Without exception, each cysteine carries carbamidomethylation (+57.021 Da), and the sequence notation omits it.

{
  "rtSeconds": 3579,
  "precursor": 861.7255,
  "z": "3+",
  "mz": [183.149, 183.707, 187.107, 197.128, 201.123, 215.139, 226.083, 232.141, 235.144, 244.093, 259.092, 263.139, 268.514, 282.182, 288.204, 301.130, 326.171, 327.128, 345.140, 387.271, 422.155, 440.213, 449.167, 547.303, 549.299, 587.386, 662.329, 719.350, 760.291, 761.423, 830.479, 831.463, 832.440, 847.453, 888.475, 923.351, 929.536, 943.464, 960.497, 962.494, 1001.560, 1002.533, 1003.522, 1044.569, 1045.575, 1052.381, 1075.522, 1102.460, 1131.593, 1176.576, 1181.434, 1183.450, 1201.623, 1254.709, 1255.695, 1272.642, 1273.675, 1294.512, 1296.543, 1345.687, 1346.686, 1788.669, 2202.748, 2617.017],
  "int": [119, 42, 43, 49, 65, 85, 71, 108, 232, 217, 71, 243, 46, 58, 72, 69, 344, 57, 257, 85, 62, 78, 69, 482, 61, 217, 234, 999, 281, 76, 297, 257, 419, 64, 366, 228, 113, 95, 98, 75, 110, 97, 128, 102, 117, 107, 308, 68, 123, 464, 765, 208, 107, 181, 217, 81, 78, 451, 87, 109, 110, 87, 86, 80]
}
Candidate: YHSDQEYEEIITDQLGDMQLR (0.99)
Modified residues: none | Elemental formula: C110H167N29O41S | Intensity explained: 52% | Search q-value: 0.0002
Peak annotations:
* 197.13 = int. IT-H2O
* 215.14 = int. IT
* 244.09 = int. DQ
* 259.09 = int. EE
* 288.20 = y2
* 301.13 = b2
* 327.13 = int. TDQ-H2O
* 345.14 = int. TDQ
* 422.16 = int. EYE
* 547.30 = y4
* 662.33 = y5
* 719.35 = y6
* 760.29 = b6
* 832.44 = y7
* 923.35 = b7
* 943.46 = y8-NH3
* 960.50 = y8
* 1075.52 = y9
* 1176.58 = y10
* 1181.43 = b9
* 1272.64 = y11-NH3
* 1294.51 = b10

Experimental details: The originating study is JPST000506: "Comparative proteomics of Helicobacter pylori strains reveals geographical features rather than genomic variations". The sample: organism: Helicobacter pylori. Cleaved with trypsin.